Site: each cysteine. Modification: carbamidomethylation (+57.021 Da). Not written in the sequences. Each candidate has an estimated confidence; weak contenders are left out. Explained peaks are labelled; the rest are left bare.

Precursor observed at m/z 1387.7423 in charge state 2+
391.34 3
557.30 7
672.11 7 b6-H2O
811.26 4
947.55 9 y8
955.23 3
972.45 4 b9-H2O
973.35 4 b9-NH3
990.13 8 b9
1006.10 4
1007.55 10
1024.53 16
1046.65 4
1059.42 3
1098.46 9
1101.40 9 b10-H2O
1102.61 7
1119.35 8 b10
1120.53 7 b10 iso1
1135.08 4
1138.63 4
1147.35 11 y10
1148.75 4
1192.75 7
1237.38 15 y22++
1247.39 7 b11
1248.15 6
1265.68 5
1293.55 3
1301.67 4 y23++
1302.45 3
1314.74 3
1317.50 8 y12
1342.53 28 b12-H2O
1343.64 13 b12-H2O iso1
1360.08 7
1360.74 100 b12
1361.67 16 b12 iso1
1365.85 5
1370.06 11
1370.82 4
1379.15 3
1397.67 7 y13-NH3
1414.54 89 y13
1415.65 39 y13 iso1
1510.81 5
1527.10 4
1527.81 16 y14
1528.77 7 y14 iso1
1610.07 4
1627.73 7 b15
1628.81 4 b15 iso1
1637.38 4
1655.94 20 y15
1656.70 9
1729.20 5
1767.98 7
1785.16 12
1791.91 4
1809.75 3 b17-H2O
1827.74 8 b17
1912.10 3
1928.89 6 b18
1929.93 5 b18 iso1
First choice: ATEFIQGGWEKLPGLTVTNQNVPFK
Confidence: 0.99
Also possible: n/a
Molecular formula: C128H196N32O37
Theoretical neutral mass: 2773.4439 Da
Error: +9.4 ppm
Backbone bonds with an ion: 10 of 24
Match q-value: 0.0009
Protein's organism: Lactiplantibacillus plantarum
Measured neutral mass: 2773.470 Da
Stretches of unproven order: A1-T2, F4-W9, G14-L15, T16-V17, N19-K25

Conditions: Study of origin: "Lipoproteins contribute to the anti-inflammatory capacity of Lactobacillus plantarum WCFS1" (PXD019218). The sample analysed here came from Lactiplantibacillus plantarum WCFS1. Sample details: strain: WCFS1; material: culture supernatant proteins; medium: chemically defined medium; extract: TCA precipitation, SDS-PAGE gel slices; genotype: lgt deletion mutant; fraction: gel slice 5. Enzymatic digestion was performed using trypsin. Fragmentation by CID; spectra measured on LTQ Orbitrap. MS2 resolution: low (0.5 m/z tolerance).